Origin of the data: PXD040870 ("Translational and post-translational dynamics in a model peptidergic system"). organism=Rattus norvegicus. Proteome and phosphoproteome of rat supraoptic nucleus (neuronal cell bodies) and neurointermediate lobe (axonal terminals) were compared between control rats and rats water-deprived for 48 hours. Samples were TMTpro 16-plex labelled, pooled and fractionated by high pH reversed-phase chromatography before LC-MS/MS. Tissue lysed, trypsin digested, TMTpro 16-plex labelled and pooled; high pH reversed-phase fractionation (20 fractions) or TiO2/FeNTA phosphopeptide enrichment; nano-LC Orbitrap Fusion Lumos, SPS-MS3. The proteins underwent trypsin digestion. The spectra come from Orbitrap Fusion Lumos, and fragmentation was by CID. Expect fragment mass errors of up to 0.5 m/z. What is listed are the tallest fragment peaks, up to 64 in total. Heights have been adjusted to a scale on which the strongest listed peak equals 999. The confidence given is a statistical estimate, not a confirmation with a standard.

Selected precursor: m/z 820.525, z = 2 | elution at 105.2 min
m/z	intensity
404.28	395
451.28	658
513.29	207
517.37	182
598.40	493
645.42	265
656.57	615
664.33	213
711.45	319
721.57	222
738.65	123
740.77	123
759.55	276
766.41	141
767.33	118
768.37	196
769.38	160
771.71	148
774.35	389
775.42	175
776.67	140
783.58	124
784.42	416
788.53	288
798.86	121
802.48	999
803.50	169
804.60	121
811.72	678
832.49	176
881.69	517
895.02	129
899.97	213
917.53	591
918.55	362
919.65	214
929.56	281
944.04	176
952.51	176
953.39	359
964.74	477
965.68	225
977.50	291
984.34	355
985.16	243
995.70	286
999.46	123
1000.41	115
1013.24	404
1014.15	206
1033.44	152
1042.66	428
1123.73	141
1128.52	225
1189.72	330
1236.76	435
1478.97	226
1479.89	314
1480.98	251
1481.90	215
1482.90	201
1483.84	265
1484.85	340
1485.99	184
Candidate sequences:
1. [+304.2071]-VLQNGLLFK[+304.2071] - 60%
2. [+304.2071]-VIQNGILFK[+304.2071] - 35%
Ions assigned for the first candidate: [(451.28, "y1+"), (598.40, "y2+"), (711.45, "y3+"), (881.69, "y5+"), (995.70, "y6+"), (1123.73, "y7+"), (1236.76, "y8+"), (404.28, "b1+"), (517.37, "b2+"), (645.42, "b3+"), (759.55, "b4+"), (929.56, "b6+"), (1042.66, "b7+"), (1189.72, "b8+"), (788.53, "a5+"), (811.72, "p-H2O++")]